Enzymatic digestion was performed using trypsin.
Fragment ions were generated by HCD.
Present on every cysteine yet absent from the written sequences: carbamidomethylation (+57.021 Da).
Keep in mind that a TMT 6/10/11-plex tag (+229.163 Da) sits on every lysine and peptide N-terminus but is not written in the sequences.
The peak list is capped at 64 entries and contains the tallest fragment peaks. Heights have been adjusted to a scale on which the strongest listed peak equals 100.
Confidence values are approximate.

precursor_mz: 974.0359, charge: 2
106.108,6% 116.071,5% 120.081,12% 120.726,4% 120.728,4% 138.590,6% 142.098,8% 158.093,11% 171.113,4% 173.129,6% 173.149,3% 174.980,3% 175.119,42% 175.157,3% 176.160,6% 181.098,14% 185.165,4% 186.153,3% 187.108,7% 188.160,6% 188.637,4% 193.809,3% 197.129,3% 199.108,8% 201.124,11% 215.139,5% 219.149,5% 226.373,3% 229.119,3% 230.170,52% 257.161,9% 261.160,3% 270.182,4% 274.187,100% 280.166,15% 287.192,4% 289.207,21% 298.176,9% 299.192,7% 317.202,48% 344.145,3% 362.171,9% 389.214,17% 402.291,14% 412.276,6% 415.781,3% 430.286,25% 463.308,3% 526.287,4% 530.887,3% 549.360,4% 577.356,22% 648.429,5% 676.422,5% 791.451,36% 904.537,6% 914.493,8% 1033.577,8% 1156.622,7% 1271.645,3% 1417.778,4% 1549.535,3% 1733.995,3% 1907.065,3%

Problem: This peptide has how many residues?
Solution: Length: 15 residues.

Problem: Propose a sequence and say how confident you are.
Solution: SIFVDLEPTVIDDVR 0.99

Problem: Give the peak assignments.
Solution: 175.119 y1; 274.187 y2; 389.214 y3; 914.493 y8; 1156.622 y10; 1271.645 y11; 317.202 b1; 430.286 b2; 577.356 b3; 676.422 b4; 791.451 b5; 904.537 b6; 1033.577 b7; 158.093 y1-NH3; 257.161 y2-NH3; 412.276 b2-H2O; 289.207 a1; 402.291 a2; 549.360 a3; 648.429 a4; 171.113 internal PT-CO; 173.129 internal TV-CO; 181.098 internal PT-H2O; 199.108 internal PT; 201.124 internal TV; 229.119 internal DL; 261.160 internal IF; 280.166 internal PTV-H2O; 298.176 internal PTV; 344.145 internal IDD; 362.171 internal FVD; 526.287 internal PTVID; 120.081 immonium F; 230.170 cleaved tag

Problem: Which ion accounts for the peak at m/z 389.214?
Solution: It is y3 at m/z 389.214: the last 3 residues (DVR), charge 1+.

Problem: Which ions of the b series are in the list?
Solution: b1, b2, b3, b4, b5, b6 and b7.